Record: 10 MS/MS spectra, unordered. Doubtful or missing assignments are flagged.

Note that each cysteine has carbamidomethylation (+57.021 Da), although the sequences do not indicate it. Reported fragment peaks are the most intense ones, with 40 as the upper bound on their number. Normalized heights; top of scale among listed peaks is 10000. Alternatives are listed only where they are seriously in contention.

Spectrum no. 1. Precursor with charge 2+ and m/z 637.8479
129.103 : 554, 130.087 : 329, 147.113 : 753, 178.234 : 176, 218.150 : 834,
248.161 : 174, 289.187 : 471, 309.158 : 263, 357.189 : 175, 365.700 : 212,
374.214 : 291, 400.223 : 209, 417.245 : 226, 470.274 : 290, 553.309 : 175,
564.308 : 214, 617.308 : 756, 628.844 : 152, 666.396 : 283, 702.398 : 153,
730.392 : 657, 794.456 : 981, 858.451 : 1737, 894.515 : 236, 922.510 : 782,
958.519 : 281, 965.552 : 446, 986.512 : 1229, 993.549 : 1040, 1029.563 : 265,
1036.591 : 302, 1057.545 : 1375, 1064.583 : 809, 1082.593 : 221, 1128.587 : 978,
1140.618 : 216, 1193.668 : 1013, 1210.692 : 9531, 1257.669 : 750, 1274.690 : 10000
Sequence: RAELM[+15.9949]LQQAAK [firm, 99%]
Matched intensity: 66%
Bonds covered: 8 of 10
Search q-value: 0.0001
What each peak is: 147.113 [y(1)], 218.150 [y(2)], 289.187 [y(3)], 417.245 [y(4)], 357.189 [b(3)], 470.274 [b(4)], 617.308 [b(5)], 309.158 [b(5)^2], 730.392 [b(6)], 365.700 [b(6)^2], 858.451 [b(7)], 986.512 [b(8)], 1057.545 [b(9)], 1128.587 [b(10)], 129.103 [y(1)-H2O], 130.087 [y(1)-NH3], 400.223 [y(4)-NH3], 553.309 [b(5)-CH4SO], 666.396 [b(6)-CH4SO], 794.456 [b(7)-CH4SO], 922.510 [b(8)-CH4SO], 993.549 [b(9)-CH4SO], 1064.583 [b(10)-CH4SO], 702.398 [a(6)], 958.519 [a(8)], 628.844 [precursor-H2O^2], 1274.690 [precursor], 374.214 [LM[+15.9949]L internal]

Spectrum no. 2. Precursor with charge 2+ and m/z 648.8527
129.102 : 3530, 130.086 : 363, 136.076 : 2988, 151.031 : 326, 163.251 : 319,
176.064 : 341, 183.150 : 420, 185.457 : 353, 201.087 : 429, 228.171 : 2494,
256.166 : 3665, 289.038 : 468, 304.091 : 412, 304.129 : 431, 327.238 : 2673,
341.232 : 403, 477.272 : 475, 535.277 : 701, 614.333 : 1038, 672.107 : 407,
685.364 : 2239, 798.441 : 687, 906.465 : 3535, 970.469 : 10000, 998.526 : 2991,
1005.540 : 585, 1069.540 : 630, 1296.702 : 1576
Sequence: VKVPDHM[+15.9949]DLVK [tentative, 60%]
What each peak is: 970.469 [y(8)], 1069.540 [y(9)], 535.277 [y(9)^2], 228.171 [b(2)], 327.238 [b(3)], 129.102 [y(1)-H2O], 130.086 [y(1)-NH3], 906.465 [y(8)-CH4SO], 1005.540 [y(9)-CH4SO], 1296.702 [precursor]

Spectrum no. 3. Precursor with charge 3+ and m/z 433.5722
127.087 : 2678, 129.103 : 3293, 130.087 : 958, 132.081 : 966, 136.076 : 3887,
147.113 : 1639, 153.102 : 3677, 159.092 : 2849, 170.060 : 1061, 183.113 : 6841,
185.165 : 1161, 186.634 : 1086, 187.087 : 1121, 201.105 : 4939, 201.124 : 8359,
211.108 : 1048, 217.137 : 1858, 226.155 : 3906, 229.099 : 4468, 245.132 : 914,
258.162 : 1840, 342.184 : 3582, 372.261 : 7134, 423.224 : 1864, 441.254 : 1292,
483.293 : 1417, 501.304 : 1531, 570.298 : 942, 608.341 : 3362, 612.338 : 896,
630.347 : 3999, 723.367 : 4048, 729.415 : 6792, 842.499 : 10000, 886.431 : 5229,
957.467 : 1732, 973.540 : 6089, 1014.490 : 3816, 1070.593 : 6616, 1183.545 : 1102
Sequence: EVPMLVEEPKK [firm, 99%]
Matched intensity: 64%
Bonds covered: 8 of 10
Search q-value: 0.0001
What each peak is: 147.113 [y(1)], 372.261 [y(3)], 186.634 [y(3)^2], 501.304 [y(4)], 630.347 [y(5)], 729.415 [y(6)], 842.499 [y(7)], 973.540 [y(8)], 1070.593 [y(9)], 570.298 [b(5)], 129.103 [y(1)-H2O], 130.087 [y(1)-NH3], 483.293 [y(4)-H2O], 612.338 [y(5)-H2O], 211.108 [b(2)-H2O], 201.124 [a(2)], 201.105 [PM-CO internal], 217.137 [ML-CO internal], 226.155 [PK internal], 229.099 [PM internal], 245.132 [ML internal], 342.184 [PML internal], 441.254 [VPML internal]

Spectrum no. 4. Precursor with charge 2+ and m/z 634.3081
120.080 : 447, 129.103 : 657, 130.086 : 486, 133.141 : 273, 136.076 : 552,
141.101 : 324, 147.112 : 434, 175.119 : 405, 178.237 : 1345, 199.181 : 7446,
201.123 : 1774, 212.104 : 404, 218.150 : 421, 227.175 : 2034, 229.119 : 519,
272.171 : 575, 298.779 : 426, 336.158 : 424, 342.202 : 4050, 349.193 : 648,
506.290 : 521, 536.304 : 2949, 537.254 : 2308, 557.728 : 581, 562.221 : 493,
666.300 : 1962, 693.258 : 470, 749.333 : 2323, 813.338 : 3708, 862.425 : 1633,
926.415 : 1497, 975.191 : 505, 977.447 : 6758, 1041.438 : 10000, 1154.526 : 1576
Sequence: LLDIM[+15.9949]EGMMAK [firm, 99%]
Matched intensity: 80%
Bonds covered: 9 of 10
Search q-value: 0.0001
What each peak is: 147.112 [y(1)], 218.150 [y(2)], 349.193 [y(3)], 537.254 [y(5)], 666.300 [y(6)], 813.338 [y(7)], 926.415 [y(8)], 1041.438 [y(9)], 1154.526 [y(10)], 227.175 [b(2)], 342.202 [b(3)], 129.103 [y(1)-H2O], 130.086 [y(1)-NH3], 201.123 [y(2)-NH3], 749.333 [y(7)-CH4SO], 977.447 [y(9)-CH4SO], 199.181 [a(2)], 229.119 [LD internal]

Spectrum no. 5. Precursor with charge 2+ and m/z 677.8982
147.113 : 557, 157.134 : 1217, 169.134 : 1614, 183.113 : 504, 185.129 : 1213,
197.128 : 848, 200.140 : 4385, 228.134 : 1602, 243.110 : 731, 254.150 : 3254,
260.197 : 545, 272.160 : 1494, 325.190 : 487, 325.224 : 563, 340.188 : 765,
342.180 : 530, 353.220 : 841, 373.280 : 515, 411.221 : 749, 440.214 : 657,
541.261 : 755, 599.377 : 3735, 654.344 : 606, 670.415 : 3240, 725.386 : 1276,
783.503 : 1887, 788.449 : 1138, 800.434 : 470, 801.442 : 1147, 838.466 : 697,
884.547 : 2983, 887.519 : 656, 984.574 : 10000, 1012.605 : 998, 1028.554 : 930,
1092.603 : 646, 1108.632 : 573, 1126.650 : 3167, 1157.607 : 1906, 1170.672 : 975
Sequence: ALSVPVQSEIAIK [good, 95%]
Matched intensity: 38%
Bonds covered: 7 of 12
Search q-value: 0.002
What each peak is: 147.113 [y(1)], 260.197 [y(2)], 788.449 [y(7)], 887.519 [y(8)], 984.574 [y(9)], 1170.672 [y(11)], 185.129 [b(2)], 272.160 [b(3)], 254.150 [b(3)-H2O], 353.220 [b(4)-H2O], 157.134 [a(2)], 541.261 [PVQSE internal], 654.344 [PVQSEI internal]

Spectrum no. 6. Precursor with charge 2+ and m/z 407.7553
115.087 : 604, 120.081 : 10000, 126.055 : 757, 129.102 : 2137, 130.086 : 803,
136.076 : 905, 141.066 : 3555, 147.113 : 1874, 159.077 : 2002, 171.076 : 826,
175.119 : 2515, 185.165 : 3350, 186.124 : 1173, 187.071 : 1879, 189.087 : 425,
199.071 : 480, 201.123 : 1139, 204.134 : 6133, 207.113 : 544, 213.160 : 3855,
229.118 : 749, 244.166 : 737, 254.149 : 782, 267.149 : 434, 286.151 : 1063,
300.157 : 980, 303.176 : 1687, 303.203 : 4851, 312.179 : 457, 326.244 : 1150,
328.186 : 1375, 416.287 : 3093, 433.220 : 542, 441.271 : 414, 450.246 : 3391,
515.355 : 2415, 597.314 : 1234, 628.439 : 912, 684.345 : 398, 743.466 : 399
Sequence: ADIVIVGK [firm, 98%]
Matched intensity: 44%
Bonds covered: 7 of 7
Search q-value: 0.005
What each peak is: 147.113 [y(1)], 204.134 [y(2)], 303.203 [y(3)], 416.287 [y(4)], 515.355 [y(5)], 628.439 [y(6)], 743.466 [y(7)], 187.071 [b(2)], 300.157 [b(3)], 129.102 [y(1)-H2O], 130.086 [y(1)-NH3], 186.124 [y(2)-H2O], 159.077 [a(2)], 326.244 [IVI internal], 328.186 [DIV internal], 441.271 [DIVI internal]

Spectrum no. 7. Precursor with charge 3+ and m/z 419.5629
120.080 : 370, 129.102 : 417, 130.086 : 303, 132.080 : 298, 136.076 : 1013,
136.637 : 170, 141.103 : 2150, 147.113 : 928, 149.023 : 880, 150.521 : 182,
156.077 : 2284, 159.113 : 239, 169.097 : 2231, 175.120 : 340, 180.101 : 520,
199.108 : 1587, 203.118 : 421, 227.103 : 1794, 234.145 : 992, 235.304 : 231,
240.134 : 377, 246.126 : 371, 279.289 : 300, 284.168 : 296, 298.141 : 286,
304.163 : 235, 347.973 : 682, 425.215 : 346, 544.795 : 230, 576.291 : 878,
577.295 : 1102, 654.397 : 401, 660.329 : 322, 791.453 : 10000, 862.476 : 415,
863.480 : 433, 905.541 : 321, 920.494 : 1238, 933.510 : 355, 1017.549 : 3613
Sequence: no reliable match

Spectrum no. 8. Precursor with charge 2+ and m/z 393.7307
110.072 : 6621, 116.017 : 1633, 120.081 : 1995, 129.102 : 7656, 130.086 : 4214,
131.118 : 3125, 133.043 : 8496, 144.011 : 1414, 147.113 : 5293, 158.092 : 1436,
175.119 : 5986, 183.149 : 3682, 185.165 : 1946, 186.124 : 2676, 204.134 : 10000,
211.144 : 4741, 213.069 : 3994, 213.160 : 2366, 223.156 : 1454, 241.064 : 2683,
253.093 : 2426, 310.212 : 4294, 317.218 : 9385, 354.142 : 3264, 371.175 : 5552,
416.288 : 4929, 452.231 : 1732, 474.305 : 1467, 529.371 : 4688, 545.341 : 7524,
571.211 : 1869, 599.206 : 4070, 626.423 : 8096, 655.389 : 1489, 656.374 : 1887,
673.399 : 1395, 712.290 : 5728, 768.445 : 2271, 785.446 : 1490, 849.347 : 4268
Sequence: CPLVLGK [good, 95%]
Matched intensity: 48%
Bonds covered: 6 of 6
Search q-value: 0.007
What each peak is: 147.113 [y(1)], 204.134 [y(2)], 317.218 [y(3)], 416.288 [y(4)], 529.371 [y(5)], 626.423 [y(6)], 371.175 [b(3)], 129.102 [y(1)-H2O], 130.086 [y(1)-NH3], 186.124 [y(2)-H2O], 452.231 [b(4)-H2O], 133.043 [a(1)], 310.212 [PLV internal]

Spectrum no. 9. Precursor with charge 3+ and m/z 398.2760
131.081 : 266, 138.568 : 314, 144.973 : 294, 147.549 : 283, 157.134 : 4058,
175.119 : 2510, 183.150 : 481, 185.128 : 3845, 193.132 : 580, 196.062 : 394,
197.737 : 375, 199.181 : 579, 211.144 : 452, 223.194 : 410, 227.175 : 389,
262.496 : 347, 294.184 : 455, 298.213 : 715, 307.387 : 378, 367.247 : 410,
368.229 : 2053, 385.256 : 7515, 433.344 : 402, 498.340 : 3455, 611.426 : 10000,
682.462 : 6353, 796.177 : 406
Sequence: unassigned

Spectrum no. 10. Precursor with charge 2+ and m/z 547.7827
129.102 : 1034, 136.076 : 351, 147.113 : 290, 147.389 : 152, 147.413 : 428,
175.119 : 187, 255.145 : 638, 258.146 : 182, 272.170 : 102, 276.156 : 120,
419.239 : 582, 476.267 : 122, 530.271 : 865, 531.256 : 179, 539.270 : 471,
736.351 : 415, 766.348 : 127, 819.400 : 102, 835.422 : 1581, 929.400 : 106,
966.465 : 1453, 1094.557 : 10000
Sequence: KMVMESIEK [firm, 99%]
Matched intensity: 81%
Bonds covered: 6 of 8
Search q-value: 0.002
What each peak is: 147.113 [y(1)], 276.156 [y(2)], 476.267 [y(4)], 736.351 [y(6)], 835.422 [y(7)], 966.465 [y(8)], 819.400 [b(7)], 129.102 [y(1)-H2O], 258.146 [y(2)-H2O], 539.270 [precursor-NH3^2], 1094.557 [precursor]

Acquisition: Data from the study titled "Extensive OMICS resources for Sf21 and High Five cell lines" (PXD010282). Species in the dataset: Spodoptera frugiperda and Trichoplusia ni. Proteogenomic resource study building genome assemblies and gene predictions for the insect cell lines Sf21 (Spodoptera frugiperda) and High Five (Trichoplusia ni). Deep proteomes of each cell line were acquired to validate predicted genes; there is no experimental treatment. Proteolysis: trypsin. The peak lists were processed by MaxQuant, which moves fragments of known charge to their 1+ m/z.